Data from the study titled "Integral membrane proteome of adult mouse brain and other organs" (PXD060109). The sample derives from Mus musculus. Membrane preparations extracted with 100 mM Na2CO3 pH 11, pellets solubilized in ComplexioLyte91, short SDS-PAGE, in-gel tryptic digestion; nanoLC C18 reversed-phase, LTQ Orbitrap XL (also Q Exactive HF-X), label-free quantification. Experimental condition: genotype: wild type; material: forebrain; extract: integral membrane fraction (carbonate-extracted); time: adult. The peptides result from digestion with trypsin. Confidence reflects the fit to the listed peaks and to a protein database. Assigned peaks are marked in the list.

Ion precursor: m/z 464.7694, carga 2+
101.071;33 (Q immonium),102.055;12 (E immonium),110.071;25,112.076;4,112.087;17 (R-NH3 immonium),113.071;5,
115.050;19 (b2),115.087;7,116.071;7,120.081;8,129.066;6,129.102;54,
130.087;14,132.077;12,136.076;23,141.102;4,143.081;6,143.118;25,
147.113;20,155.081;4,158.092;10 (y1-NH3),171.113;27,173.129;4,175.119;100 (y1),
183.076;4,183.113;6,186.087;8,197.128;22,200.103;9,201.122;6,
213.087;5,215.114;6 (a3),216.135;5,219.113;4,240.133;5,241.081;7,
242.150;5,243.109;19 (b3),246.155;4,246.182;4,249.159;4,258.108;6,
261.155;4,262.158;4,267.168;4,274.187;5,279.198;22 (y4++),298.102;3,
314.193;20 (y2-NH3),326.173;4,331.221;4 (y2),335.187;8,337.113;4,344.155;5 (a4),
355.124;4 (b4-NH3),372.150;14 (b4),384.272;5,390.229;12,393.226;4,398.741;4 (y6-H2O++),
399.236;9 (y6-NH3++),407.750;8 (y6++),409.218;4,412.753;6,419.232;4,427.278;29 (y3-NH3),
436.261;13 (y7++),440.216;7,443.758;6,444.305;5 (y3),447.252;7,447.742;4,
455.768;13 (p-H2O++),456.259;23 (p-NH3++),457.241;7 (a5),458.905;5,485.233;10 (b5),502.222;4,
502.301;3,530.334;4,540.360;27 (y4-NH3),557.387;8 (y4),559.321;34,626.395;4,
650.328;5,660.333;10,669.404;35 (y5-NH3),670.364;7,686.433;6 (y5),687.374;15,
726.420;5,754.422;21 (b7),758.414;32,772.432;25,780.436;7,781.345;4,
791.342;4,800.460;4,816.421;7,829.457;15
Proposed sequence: GGQELIRR
How sure: 99%
PTMs: none; Formula: C38H69N15O12; Monoisotopic mass: 927.5250 Da; Precursor mass error: -0.8 ppm; Bond coverage: 7 of 7; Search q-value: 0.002; Species: Mus musculus; Precursor neutral mass: 927.524 Da